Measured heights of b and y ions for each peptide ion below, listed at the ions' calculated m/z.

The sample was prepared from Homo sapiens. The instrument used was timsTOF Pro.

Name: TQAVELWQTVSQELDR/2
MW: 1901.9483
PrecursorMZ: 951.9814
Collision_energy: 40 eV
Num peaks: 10
230.1135 100 b2
400.2191 74 b4
529.2617 87 b5
642.3457 77 b6
660.3311 94 y5
747.3632 57 y6
828.4250 71 b7
947.4792 50 y8
956.4836 58 b8
1075.5378 75 y9

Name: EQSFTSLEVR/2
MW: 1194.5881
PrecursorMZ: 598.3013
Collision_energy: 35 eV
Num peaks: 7
274.1874 52 y2
403.2299 97 y3
516.3140 23 y4
603.3461 51 y5
704.3937 100 y6
851.4622 48 y7
938.4942 52 y8

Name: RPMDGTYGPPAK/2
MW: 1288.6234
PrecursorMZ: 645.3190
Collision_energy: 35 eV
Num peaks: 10
412.2554 60 y4
469.2769 37 y5
500.2286 54 b4
557.2501 36 b5
658.2977 27 b6
790.4094 41 y8
821.3610 15 b7
878.3825 100 b8
975.4353 28 b9
1133.5295 47 y11

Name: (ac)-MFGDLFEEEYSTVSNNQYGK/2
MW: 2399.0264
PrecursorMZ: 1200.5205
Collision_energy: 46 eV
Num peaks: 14
378.1482 50 b3
493.1751 70 b4
495.2562 35 y4
606.2592 37 b5
609.2991 28 y5
753.3276 18 b6
810.3741 100 y7
882.3702 36 b7
909.4424 28 y8
1010.4902 34 y9
1011.4128 45 b8
1097.5222 26 y10
1140.4554 36 b9
1647.7133 21 y14

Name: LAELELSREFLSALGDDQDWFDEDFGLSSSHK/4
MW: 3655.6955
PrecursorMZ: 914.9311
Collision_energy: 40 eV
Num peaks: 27
314.1711 59 b3
431.7245 100 y8^2
458.2358 47 y4
521.2824 76 b9^2
545.2678 61 y5
553.7593 63 y10^2
556.2977 53 b5
594.8166 14 b10^2
651.3586 57 b11^2
658.3519 29 y6
669.3818 35 b6
694.8746 52 b12^2
715.3734 23 y7
730.3932 50 b13^2
777.8466 50 y13^2
815.4460 44 b15^2
862.4418 55 y8
1014.4163 58 y17^2
1042.9270 32 y18^2
1099.4691 58 y19^2
1106.5112 21 y10
1134.9877 45 y20^2
1178.5037 38 y21^2
1221.5382 13 y11
1301.7100 26 b11
1368.6067 34 y12
1459.7792 43 b13

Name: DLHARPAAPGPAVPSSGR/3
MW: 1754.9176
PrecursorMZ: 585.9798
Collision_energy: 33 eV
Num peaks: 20
319.1725 89 y3
385.7114 51 y8^2
406.2045 59 y4
416.7249 58 b8^2
462.7485 92 y10^2
493.7620 100 b10^2
503.2572 89 y5
577.8069 58 b12^2
593.3154 61 b5
602.3256 15 y6
673.3628 53 y7
695.8811 51 y15^2
761.4053 43 b7
764.4106 65 y16^2
770.4155 49 y8
827.4370 29 y9
832.4424 53 b8
924.4897 14 y10
986.5167 40 b10
1154.6066 30 b12

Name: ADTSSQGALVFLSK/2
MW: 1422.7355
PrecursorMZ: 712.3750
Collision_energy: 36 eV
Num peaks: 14
288.1190 55 b3
347.2289 70 y3
494.2973 55 y4
593.3657 67 y5
706.4498 100 y6
777.4869 16 y7
831.3843 37 b9
834.5084 65 y8
930.4527 60 b10
962.5670 49 y9
1049.5990 69 y10
1077.5211 54 b11
1136.6310 25 y11
1237.6787 48 y12

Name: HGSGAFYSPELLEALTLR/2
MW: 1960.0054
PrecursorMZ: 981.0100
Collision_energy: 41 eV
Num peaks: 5
410.1783 44 b5
557.2466 72 b6
720.3100 96 b7
807.3420 87 b8
1154.6780 100 y10